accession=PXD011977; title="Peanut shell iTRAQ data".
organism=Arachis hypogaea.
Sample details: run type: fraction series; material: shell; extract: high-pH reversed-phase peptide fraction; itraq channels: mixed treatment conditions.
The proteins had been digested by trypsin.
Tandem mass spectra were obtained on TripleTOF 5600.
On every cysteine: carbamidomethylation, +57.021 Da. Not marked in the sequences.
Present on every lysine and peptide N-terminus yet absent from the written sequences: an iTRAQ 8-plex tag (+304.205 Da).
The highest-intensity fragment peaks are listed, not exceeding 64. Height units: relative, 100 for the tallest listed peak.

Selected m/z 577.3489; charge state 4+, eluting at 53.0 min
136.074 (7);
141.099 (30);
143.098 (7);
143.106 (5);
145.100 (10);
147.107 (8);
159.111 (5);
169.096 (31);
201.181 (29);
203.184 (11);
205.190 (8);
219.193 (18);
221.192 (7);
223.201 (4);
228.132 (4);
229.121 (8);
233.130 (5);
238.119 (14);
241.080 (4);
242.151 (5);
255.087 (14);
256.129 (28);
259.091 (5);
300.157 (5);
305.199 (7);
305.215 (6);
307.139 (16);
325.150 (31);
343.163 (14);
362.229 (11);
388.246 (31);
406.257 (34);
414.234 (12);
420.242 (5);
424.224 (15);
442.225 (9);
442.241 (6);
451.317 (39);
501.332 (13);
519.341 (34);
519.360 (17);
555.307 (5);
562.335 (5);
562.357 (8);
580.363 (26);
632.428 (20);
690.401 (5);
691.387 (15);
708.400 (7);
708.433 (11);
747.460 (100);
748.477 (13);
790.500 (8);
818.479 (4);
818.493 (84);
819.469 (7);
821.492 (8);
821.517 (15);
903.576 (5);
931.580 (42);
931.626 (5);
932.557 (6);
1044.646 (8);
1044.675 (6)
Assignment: TLLDALLPASSVLQEK
Conf.: almost certain, 99%
Chemical formula: C90[13C]14H180N24[15N]2O31
Monoisotopic mass: 2305.3718 Da
Precursor mass error: -2.3 ppm
Cleavages seen: 11 of 15
Neutral mass: 2305.366 Da
Fragment matches: 451.317 = y1 +K, 580.363 = y2 +E, 708.433 = y3 +Q, 821.492 = y4 +L, 406.257 = b1 +T, 519.341 = b2 +L, 632.428 = b3 +L, 747.460 = b4 +D, 818.493 = b5 +A, 931.580 = b6 +L, 1044.675 = b7 +L, 562.357 = y2-H2O, 690.401 = y3-H2O, 691.387 = y3-NH3, 501.332 = b2-H2O, 790.500 = a5, 169.096 = int. PA, 229.121 = int. LD, 238.119 = int. PAS-H2O, 242.151 = int. LQ, 256.129 = int. PAS, 300.157 = int. LDA, 343.163 = int. PASS, 305.215 = whole tag